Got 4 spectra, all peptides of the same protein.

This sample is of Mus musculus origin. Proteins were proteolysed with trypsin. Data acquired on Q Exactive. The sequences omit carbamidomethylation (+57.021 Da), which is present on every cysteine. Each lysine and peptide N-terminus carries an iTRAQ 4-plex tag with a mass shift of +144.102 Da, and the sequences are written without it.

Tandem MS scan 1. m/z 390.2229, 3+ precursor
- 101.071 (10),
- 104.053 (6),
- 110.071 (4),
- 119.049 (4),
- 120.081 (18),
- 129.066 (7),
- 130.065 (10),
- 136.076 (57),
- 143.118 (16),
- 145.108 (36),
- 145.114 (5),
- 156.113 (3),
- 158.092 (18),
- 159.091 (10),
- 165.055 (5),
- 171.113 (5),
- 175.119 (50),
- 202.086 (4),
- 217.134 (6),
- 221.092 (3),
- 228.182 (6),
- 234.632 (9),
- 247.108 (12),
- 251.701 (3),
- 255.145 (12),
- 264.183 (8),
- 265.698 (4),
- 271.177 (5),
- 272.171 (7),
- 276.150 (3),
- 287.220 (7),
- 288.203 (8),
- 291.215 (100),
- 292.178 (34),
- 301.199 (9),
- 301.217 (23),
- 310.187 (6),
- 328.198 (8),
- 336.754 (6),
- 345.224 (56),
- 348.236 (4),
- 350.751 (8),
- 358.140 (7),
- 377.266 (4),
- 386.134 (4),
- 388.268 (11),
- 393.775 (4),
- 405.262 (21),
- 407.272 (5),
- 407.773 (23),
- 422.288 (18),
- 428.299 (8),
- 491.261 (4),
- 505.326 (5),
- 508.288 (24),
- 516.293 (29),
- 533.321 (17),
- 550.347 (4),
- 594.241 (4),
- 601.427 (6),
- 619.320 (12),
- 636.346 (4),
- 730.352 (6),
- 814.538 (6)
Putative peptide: FLQQYGLR [99%]
Fragment matches:
101.071 → immonium Q
120.081 → immonium F
136.076 → immonium Y
143.118 → int(GL-CO)
145.108 → whole tag
158.092 → y1-NH3
171.113 → int(GL)
175.119 → y1
221.092 → int(YG)
264.183 → a1
271.177 → y2-NH3
288.203 → y2
292.178 → b1
328.198 → y3-NH3
345.224 → y3
377.266 → a2
405.262 → b2
491.261 → y4-NH3
505.326 → a3
508.288 → y4
516.293 → b3-NH3
533.321 → b3
619.320 → y5-NH3
636.346 → y5

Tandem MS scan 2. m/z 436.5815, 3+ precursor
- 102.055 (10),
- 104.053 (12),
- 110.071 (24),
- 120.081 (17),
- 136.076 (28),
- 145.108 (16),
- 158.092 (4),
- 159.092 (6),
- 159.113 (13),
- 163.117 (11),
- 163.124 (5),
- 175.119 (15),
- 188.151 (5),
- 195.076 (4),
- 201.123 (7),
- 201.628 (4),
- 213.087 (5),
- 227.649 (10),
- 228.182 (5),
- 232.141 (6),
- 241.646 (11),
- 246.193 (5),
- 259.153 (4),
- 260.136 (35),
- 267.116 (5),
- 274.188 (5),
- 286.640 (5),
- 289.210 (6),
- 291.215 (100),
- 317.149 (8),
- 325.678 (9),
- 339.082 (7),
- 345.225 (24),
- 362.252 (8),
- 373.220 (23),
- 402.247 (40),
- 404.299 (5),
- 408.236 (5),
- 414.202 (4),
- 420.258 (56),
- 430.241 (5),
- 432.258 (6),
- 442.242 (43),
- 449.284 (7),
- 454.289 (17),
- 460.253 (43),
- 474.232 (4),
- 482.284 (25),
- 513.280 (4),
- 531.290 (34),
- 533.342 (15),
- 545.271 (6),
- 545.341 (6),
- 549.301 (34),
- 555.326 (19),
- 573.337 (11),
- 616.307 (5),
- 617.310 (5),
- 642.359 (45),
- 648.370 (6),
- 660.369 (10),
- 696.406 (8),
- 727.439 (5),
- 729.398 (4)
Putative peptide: DISLSVEEK [99%]
Fragment matches:
102.055 → immonium E
145.108 → whole tag
201.123 → int(IS)
201.628 → y2-H2O 2+
232.141 → a1
260.136 → b1
274.188 → y1-NH3
291.215 → y1
345.225 → a2
373.220 → b2
402.247 → y2-H2O
420.258 → y2
432.258 → a3
442.242 → b3-H2O
460.253 → b3
531.290 → y3-H2O
545.341 → a4
549.301 → y3
555.326 → b4-H2O
573.337 → b4
642.359 → b5-H2O
648.370 → y4
660.369 → b5

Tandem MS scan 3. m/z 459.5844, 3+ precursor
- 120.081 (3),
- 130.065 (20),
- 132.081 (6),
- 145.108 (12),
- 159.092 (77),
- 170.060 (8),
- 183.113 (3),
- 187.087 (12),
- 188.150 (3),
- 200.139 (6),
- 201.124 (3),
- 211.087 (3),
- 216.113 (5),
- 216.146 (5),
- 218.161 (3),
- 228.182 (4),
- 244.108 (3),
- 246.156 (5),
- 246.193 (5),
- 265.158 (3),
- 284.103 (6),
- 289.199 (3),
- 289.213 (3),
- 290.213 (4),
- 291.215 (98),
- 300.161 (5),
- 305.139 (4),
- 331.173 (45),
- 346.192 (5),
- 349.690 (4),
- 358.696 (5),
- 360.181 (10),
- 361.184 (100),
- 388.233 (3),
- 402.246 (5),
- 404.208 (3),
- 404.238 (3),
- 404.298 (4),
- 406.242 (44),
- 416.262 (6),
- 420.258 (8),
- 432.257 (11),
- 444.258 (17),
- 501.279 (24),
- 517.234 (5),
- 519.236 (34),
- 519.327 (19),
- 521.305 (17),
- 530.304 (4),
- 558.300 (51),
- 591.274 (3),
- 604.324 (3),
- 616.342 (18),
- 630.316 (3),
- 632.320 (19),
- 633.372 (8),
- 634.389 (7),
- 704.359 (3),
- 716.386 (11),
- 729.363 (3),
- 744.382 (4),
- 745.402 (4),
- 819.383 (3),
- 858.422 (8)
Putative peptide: ADLGGWNLDK [99%]
Fragment matches:
145.108 → whole tag
159.092 → immonium W
188.150 → a1
216.113 → int(GW-CO)
216.146 → b1
244.108 → int(GW)
291.215 → y1
331.173 → b2
388.233 → y2-H2O
406.242 → y2
416.262 → a3
444.258 → b3
501.279 → b4
519.327 → y3
530.304 → a5
558.300 → b5
616.342 → y4-NH3
633.372 → y4
716.386 → a6
744.382 → b6
858.422 → b7

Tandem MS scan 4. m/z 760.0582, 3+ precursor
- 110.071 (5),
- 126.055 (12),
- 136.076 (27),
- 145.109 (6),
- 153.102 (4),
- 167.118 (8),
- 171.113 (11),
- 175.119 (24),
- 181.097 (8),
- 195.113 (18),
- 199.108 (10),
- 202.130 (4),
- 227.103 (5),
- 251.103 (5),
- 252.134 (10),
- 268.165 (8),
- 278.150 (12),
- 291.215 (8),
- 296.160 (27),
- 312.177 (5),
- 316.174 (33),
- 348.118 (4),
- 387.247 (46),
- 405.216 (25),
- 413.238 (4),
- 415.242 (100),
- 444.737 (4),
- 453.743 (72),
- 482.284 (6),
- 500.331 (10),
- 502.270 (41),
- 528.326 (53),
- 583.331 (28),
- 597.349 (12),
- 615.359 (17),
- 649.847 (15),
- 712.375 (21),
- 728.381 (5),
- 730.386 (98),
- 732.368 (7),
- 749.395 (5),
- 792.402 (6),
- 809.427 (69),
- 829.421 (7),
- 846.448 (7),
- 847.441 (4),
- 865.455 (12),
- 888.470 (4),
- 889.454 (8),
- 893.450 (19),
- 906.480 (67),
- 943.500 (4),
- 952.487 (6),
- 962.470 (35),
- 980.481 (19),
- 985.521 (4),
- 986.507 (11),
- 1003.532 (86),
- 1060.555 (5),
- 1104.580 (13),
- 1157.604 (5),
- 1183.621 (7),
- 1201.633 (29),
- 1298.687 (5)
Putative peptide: GNVLSDYSPPTPPPETGLHR [99%]
Fragment matches:
110.071 → immonium H
136.076 → immonium Y
145.109 → whole tag
167.118 → int(PP-CO)
171.113 → int(GL)
175.119 → y1
181.097 → int(PT-H2O)
195.113 → int(PP)
199.108 → int(PT)
202.130 → b1
227.103 → int(PE)
251.103 → int(YS)
278.150 → int(PPT-H2O)
296.160 → int(PPT)
312.177 → y2
316.174 → b2
387.247 → a3
405.216 → y7 2+
415.242 → b3
444.737 → y8-H2O 2+
453.743 → y8 2+
482.284 → y4
500.331 → a4
502.270 → y9 2+
528.326 → b4
583.331 → y5
597.349 → b5-H2O
615.359 → b5
649.847 → y12 2+
712.375 → y6
730.386 → b6
792.402 → y7-NH3
809.427 → y7
865.455 → a7
888.470 → y8-H2O
889.454 → y8-NH3
893.450 → b7
906.480 → y8
952.487 → a8
962.470 → b8-H2O
980.481 → b8
985.521 → y9-H2O
986.507 → y9-NH3
1003.532 → y9
1104.580 → y10
1183.621 → y11-H2O
1201.633 → y11
1298.687 → y12

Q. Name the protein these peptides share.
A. Phosphatidylethanolamine-binding protein 4 (Pebp4, Q9D9G2).

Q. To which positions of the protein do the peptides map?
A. GNVLSDYSPPTPPPETGLHR (152-171), DISLSVEEK (183-191), ADLGGWNLDK (192-201), FLQQYGLR (202-209).

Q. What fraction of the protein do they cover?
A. Out of 242 residues, 47; that is 19%.